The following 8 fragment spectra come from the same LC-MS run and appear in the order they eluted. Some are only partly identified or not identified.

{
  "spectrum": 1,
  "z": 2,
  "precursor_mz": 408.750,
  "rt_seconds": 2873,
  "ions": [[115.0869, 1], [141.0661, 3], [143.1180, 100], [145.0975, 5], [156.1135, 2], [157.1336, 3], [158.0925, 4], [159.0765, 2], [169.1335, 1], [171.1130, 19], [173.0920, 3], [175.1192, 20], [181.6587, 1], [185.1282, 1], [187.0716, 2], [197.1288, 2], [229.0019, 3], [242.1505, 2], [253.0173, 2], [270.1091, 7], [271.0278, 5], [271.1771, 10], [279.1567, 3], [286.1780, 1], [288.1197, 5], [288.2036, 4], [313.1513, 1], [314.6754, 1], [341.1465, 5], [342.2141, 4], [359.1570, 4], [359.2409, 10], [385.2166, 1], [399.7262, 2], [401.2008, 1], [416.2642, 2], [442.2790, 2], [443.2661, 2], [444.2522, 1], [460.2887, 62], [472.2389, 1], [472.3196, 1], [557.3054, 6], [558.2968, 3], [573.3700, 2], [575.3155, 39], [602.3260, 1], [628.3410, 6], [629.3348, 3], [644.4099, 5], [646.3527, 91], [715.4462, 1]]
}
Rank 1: TAATLLAR
How sure: likely
Next best: TAATLALR, long shot
Interpreted peaks, taking the likeliest candidate: 145.0975: a2 | 158.0925: y1-NH3 | 173.0920: b2 | 175.1192: y1 | 342.2141: y3-NH3 | 359.2409: y3 | 472.3196: y4 | 573.3700: y5 | 644.4099: y6 | 715.4462: y7

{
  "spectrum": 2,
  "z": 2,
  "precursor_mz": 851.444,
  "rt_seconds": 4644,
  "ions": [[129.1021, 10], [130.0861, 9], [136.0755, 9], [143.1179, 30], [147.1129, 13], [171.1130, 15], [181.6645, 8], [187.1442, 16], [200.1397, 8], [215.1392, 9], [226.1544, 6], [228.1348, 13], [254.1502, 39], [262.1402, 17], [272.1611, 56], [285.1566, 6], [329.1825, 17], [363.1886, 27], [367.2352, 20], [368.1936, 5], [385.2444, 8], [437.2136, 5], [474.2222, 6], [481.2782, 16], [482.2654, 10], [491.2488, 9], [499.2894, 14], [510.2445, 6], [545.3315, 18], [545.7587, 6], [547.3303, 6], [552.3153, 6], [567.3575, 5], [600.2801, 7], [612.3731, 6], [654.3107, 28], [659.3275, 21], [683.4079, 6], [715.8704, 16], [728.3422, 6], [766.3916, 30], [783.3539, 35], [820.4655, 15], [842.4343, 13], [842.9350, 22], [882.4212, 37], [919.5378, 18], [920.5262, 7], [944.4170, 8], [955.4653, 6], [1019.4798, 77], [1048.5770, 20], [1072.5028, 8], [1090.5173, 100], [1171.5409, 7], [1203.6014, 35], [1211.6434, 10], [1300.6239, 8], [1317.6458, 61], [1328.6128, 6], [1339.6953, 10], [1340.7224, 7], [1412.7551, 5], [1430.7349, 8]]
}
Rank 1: GITINIAHVEYQTDK
How sure: near certain
Interpreted peaks: 129.1021: y1-H2O | 130.0861: y1-NH3 | 136.0755: imm(Y) | 143.1179: a2 | 147.1129: y1 | 171.1130: b2 | 187.1442: IT-CO internal | 200.1397: IN-CO internal | 215.1392: IT internal | 228.1348: IN internal | 254.1502: b3-H2O | 262.1402: y2 | 272.1611: b3 | 329.1825: TIN internal | 363.1886: y3 | 367.2352: b4-H2O | 385.2444: b4 | 437.2136: AHVE internal | 474.2222: y4-NH3 | 481.2782: b5-H2O | 482.2654: b5-NH3 | 491.2488: y4 | 499.2894: b5 | 510.2445: y8²⁺ | 545.7587: y9²⁺ | 612.3731: b6 | 654.3107: y5 | 659.3275: y11²⁺ | 683.4079: b7 | 715.8704: y12²⁺ | 766.3916: y13²⁺ | 783.3539: y6 | 820.4655: b8 | 842.4343: parent-H2O²⁺ | 842.9350: parent-NH3²⁺ | 882.4212: y7 | 919.5378: b9 | 1019.4798: y8 | 1048.5770: b10 | 1072.5028: y9-H2O | 1090.5173: y9 | 1203.6014: y10 | 1211.6434: b11 | 1300.6239: y11-NH3 | 1317.6458: y11 | 1339.6953: b12 | 1430.7349: y12

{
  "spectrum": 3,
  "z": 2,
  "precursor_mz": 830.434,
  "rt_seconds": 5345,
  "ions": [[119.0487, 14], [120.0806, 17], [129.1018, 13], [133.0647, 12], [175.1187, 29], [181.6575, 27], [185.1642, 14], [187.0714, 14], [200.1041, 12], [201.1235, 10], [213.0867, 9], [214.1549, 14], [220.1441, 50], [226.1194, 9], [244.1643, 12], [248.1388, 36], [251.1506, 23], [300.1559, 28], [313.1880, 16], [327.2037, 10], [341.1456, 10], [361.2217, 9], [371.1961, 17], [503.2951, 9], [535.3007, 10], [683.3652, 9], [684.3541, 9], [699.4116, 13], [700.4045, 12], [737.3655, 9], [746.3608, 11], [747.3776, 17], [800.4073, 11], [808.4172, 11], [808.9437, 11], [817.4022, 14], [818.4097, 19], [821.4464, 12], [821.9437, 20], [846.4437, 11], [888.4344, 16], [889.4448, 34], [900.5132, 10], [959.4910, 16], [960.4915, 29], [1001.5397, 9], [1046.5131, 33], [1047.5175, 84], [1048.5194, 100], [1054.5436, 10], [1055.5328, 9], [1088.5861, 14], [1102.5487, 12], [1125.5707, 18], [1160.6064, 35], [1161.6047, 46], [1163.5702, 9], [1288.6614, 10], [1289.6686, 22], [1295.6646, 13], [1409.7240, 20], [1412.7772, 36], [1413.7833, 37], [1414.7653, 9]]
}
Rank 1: LHNAVAEAYAAGFLGR
How sure: very likely
Interpreted peaks: 120.0806: imm(F) | 175.1187: y1 | 251.1506: b2 | 535.3007: b5 | 1054.5436: y10 | 1125.5707: y11 | 1295.6646: y13 | 1409.7240: y14
Likely co-fragmented peptide: GELAQISAAAEDEVVR, charge 2, m/z 829.42; its peaks: 187.0714: b2 | 300.1559: b3 | 371.1961: b4 | 817.4022: y7 | 1046.5131: y10

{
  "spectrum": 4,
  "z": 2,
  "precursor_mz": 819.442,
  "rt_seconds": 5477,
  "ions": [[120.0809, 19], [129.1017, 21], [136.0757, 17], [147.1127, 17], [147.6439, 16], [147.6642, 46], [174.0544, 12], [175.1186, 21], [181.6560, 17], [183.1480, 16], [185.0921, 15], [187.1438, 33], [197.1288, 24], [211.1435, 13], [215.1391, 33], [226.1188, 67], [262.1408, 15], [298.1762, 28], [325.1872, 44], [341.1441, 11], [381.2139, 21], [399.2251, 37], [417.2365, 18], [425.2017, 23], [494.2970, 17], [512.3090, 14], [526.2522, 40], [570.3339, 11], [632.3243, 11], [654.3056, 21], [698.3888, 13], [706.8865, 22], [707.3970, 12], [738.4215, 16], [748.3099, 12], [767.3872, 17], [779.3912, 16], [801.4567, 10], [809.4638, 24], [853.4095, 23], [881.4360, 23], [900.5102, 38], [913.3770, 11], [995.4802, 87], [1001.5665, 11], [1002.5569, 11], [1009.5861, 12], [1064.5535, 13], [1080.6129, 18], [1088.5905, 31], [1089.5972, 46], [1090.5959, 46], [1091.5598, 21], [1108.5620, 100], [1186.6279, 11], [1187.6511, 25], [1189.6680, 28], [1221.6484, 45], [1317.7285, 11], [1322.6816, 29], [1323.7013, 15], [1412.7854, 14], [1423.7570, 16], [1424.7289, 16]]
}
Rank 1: ITTTLLNNLQTYDK
How sure: near certain
Interpreted peaks: 129.1017: y1-H2O | 136.0757: imm(Y) | 147.1127: y1 | 187.1438: a2 | 197.1288: b2-H2O | 215.1391: b2 | 262.1408: y2 | 298.1762: b3-H2O | 399.2251: b4-H2O | 417.2365: b4 | 425.2017: y3 | 512.3090: b5-H2O | 526.2522: y4 | 654.3056: y5 | 767.3872: y6 | 881.4360: y7 | 995.4802: y8 | 1108.5620: y9 | 1221.6484: y10 | 1322.6816: y11 | 1423.7570: y12

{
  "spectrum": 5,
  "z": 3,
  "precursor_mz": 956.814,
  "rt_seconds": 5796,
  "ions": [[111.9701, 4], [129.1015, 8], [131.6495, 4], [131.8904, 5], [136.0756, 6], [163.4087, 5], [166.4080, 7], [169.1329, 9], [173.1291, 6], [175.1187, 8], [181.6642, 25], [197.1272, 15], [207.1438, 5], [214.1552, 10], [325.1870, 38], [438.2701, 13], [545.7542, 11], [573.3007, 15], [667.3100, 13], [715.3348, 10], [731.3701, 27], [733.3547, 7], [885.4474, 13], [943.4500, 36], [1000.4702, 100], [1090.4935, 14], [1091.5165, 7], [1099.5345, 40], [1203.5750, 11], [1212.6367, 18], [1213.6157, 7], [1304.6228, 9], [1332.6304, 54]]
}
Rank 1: RPSGMLM(+15.99)SVDLEPVQLVGPDGTPTAER
How sure: toss-up
Next best: RPSGM(+15.99)LMSVDLEPVQLVGPDGTPTAER, long shot
Interpreted peaks, taking the likeliest candidate: 169.1329: PV-CO internal | 175.1187: y1 | 197.1272: PV internal | 325.1870: PVQ internal | 438.2701: PVQL internal | 545.7542: b10²⁺ | 573.3007: y5 | 715.3348: b13²⁺ | 731.3701: y7 | 885.4474: b16²⁺ | 943.4500: y9 | 1000.4702: y10 | 1090.4935: b10 | 1099.5345: y11 | 1203.5750: b11 | 1212.6367: y12 | 1332.6304: b12

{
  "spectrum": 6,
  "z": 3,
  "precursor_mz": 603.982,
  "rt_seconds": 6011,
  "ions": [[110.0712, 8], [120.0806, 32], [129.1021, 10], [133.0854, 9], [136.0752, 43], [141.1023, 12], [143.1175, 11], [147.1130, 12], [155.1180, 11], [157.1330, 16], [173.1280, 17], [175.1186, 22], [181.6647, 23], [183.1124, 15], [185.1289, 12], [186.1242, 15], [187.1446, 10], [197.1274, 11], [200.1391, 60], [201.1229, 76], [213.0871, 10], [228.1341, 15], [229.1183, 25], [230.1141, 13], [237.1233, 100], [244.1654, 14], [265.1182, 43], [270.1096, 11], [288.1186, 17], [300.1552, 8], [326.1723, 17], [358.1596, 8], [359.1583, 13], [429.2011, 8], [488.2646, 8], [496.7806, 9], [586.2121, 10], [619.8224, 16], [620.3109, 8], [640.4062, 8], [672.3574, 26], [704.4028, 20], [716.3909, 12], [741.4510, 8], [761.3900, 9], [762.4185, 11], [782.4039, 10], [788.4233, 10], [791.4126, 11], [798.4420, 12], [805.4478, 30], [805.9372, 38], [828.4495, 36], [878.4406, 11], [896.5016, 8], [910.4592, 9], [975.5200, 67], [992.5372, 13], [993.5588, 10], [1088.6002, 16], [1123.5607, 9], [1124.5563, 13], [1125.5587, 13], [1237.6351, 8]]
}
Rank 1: DLEALAGTAYTTVM(+15.99)LPK
How sure: very likely
Interpreted peaks: 129.1021: y1-H2O | 136.0752: imm(Y) | 147.1130: y1 | 201.1229: a2 | 229.1183: b2 | 230.1141: AGT internal | 244.1654: y2 | 358.1596: b3 | 429.2011: b4 | 640.4062: y6-CH4SO | 704.4028: y6 | 741.4510: y7-CH4SO | 782.4039: y15-H2O²⁺ | 788.4233: y7-NH3 | 791.4126: y15²⁺ | 805.4478: y7 | 1123.5607: y10-NH3 | 1124.5563: y10-NH3+i | 1125.5587: y10-NH3+2i

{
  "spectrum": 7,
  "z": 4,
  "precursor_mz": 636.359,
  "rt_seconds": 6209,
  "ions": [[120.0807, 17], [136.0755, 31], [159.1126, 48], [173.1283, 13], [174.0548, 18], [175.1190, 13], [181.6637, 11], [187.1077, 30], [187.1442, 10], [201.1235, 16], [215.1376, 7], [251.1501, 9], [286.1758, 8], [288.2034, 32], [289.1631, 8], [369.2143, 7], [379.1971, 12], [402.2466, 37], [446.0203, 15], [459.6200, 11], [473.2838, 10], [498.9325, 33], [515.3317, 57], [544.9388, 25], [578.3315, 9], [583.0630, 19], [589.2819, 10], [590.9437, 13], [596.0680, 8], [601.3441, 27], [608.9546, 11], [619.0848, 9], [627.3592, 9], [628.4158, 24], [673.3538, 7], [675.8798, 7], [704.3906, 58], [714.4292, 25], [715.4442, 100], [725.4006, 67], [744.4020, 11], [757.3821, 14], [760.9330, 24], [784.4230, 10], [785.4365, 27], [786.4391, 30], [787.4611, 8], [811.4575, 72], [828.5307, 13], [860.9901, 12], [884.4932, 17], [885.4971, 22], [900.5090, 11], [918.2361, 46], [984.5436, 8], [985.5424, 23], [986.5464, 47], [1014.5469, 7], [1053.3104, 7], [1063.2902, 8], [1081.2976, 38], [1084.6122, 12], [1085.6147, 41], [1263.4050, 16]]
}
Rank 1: LHLVDFPVTLGIRPNIPQEDLR
How sure: near certain
Interpreted peaks: 120.0807: imm(F) | 175.1190: y1 | 251.1501: b2 | 288.2034: y2 | 379.1971: y6²⁺ | 578.3315: b5 | 675.8798: y11²⁺ | 704.3906: y12²⁺ | 725.4006: b6 | 757.3821: y6 | 760.9330: y13²⁺ | 811.4575: y14²⁺ | 860.9901: y15²⁺ | 900.5090: y16-H2O²⁺

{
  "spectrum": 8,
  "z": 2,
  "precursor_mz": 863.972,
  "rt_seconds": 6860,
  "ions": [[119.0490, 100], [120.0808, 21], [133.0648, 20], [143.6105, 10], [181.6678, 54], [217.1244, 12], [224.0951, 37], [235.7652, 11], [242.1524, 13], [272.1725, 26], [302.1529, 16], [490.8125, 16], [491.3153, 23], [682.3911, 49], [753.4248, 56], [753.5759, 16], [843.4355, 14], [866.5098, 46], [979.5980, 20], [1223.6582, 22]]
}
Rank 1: FTAALDELLAPLAEPR
How sure: very likely
Interpreted peaks: 120.0808: imm(F) | 272.1725: y2 | 302.1529: b3-H2O | 682.3911: y6 | 753.4248: y7 | 843.4355: b8-H2O | 866.5098: y8 | 979.5980: y9 | 1223.6582: y11

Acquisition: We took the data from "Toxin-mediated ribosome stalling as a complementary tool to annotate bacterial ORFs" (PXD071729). The sample material stems from Mycobacterium tuberculosis H37Rv. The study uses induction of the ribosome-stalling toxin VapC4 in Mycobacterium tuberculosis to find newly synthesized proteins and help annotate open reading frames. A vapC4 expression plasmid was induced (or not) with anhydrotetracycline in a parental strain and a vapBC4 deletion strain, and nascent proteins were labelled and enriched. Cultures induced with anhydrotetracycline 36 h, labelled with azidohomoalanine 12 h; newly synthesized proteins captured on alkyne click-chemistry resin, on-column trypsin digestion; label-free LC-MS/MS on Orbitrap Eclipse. The sample was digested using trypsin. Instrument | Orbitrap Eclipse.